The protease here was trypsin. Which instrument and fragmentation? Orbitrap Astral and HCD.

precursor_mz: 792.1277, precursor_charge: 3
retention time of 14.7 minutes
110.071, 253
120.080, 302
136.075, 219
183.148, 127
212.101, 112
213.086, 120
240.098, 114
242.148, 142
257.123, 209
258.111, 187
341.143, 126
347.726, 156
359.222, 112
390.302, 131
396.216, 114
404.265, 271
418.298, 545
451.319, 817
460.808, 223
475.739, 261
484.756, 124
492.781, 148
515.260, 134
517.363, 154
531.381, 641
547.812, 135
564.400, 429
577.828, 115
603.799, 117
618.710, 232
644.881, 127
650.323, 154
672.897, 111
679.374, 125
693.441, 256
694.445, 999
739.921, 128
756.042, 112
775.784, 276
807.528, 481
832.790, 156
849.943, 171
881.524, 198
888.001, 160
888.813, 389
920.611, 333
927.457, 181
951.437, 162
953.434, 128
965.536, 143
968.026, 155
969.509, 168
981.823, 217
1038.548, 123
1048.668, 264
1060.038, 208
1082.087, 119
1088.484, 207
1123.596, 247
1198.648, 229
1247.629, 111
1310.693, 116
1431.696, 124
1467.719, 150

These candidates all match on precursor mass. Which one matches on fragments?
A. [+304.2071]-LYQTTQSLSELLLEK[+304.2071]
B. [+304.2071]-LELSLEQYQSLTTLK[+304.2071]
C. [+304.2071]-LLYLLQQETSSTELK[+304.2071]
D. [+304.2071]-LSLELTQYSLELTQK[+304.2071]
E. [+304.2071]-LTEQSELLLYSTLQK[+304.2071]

[+304.2071]-LLYLLQQETSSTELK[+304.2071], listed as C. Matched b and y ions by option: 4 for A, 3 for B, 11 for C, 2 for D and 2 for E.

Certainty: almost certain, 99%
Matched peaks: {"imm. Y": 136.075, "a1": 390.302, "b1": 418.298, "y1": 451.319, "b2": 531.381, "y2": 564.400, "y3": 693.441, "b3": 694.445, "b4": 807.528, "y5": 881.524, "b5": 920.611, "b6": 1048.668, "y8": 1198.648}